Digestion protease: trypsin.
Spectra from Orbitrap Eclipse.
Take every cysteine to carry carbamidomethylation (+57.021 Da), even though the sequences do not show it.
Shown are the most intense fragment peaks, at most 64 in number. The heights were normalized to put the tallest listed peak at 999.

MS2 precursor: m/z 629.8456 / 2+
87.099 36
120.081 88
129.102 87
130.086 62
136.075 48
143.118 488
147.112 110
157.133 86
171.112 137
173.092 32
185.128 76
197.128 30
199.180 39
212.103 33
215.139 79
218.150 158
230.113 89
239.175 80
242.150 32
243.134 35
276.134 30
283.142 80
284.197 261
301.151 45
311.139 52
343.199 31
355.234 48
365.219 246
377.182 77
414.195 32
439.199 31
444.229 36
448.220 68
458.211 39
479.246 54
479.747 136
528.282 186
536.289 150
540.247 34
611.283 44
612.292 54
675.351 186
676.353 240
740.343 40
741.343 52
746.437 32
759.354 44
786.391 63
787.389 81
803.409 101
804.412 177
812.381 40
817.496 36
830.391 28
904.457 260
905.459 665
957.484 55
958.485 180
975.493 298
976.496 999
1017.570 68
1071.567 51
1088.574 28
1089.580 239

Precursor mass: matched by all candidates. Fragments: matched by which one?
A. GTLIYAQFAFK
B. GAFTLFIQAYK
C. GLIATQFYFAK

Pick C, GLIATQFYFAK.

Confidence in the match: 0.99
Interpreted peaks: 147.112 [y1]; 218.150 [y2]; 365.219 [y3]; 528.282 [y4]; 675.351 [y5]; 803.409 [y6]; 904.457 [y7]; 975.493 [y8]; 1088.574 [y9]; 171.112 [b2]; 284.197 [b3]; 355.234 [b4]; 129.102 [y1-H2O]; 130.086 [y1-NH3]; 957.484 [y8-H2O]; 479.246 [y8-H2O 2+]; 143.118 [a2]; 157.133 [internal IA-CO]; 173.092 [internal AT]; 185.128 [internal IA]; 212.103 [internal TQ-H2O]; 230.113 [internal TQ]; 276.134 [internal QF]; 283.142 [internal FY-CO]; 301.151 [internal ATQ]; 311.139 [internal FY]; 377.182 [internal TQF]; 439.199 [internal QFY]; 448.220 [internal ATQF]; 458.211 [internal FYF]; 540.247 [internal TQFY]; 120.081 [F immonium]; 136.075 [Y immonium]